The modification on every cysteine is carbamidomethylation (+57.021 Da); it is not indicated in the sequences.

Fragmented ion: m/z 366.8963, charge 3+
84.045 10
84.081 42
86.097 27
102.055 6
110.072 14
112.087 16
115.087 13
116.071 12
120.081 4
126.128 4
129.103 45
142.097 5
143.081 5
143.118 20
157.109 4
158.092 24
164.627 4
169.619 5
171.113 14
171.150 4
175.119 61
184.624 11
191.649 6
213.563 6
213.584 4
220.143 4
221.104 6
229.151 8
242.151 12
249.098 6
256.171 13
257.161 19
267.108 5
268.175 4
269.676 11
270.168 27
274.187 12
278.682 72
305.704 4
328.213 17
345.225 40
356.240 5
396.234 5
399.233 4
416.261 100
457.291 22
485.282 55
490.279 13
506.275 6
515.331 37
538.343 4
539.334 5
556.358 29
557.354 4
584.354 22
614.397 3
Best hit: RKAEVVAAVR 0.99
PTMs: none | Monoisotopic mass: 1097.6669 Da | Error: +0.1 ppm | Explained intensity: 62% | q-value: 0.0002 | Stretches of unproven order: R1-A3
Marked peaks:
y1 +R	175.12
y2 +V	274.19
y3 +A	345.23
y4 +A	416.26
y5 +V	515.33
y6 +V	614.40
b3 +RKA	356.24
b4 +E	485.28
b5 +V	584.35
y1-H2O	157.11
y1-NH3	158.09
y2-NH3	257.16
y4-NH3	399.23
b2-NH3	268.18
b3-H2O(2+)	169.62
a4	457.29
a5	556.36
int AA-CO	115.09
int AA	143.08
int VA-CO	143.12
int VA	171.11
int VAA	242.15
immonium E-H2O	84.05
immonium K-NH3	84.08
immonium E	102.06
immonium R-NH3	112.09

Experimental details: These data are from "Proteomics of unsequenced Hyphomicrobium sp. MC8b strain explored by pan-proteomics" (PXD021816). Source species: Hyphomicrobium sp. MC8b. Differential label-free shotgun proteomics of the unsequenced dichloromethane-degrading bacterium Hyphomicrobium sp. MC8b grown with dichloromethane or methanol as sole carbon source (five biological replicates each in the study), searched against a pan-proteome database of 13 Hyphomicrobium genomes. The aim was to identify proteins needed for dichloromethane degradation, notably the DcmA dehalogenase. Cell pellets lysed in LDS buffer with bead beating; short SDS-PAGE, single gel band in-gel trypsin digestion; nanoLC C18 90-min gradient on Q Exactive HF, Top20 data-dependent HCD, label-free quantification. Recorded for this sample: strain: MC8b; material: cells; medium: mineral minimal medium; time: exponential phase; genome: PRJEB40967. Protease: trypsin. The instrument in this experiment was Q Exactive HF.